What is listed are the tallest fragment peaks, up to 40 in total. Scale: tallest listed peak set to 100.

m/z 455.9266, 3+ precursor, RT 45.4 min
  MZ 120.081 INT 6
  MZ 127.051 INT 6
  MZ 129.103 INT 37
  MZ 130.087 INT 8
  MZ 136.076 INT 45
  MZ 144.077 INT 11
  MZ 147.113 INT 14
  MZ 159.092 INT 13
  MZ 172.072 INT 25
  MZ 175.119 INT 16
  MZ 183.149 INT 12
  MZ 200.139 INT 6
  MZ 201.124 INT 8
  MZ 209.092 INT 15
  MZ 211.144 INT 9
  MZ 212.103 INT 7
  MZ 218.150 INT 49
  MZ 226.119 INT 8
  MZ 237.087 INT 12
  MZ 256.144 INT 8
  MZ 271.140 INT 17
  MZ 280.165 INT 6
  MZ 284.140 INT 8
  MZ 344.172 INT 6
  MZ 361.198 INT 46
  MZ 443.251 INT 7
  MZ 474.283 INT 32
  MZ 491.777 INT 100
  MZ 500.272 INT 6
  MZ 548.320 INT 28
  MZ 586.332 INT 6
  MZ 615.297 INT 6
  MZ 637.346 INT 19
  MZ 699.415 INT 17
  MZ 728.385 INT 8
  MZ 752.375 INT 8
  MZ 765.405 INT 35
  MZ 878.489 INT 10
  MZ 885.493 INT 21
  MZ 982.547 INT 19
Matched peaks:
147.11: y1
218.15: y2
586.33: y5
699.42: y6
885.49: y7
443.25: y7^2+
982.55: y8
491.78: y8^2+
548.32: y9^2+
172.07: b2
271.14: b3
129.10: y1-H2O
130.09: y1-NH3
200.14: y2-H2O
201.12: y2-NH3
144.08: a2
183.15: internal LP-CO
211.14: internal LP
256.14: internal PW-CO
284.14: internal PW
765.41: internal PWLRPD
159.09: immonium W
Suggested sequence: NGVLPWLRPDAK [confident, 99%]
Calculated mass: 1364.7565 Da
Explained intensity: 63%
Organism: Photorhabdus laumondii
Neutral mass: 1364.758 Da

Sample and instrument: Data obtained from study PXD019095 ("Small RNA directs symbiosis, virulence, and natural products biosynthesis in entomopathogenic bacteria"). organism=Photorhabdus laumondii. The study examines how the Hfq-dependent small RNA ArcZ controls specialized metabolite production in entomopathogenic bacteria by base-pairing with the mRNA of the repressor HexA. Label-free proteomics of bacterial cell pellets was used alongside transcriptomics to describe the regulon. The proteins had been digested by trypsin. Data acquired on Q Exactive.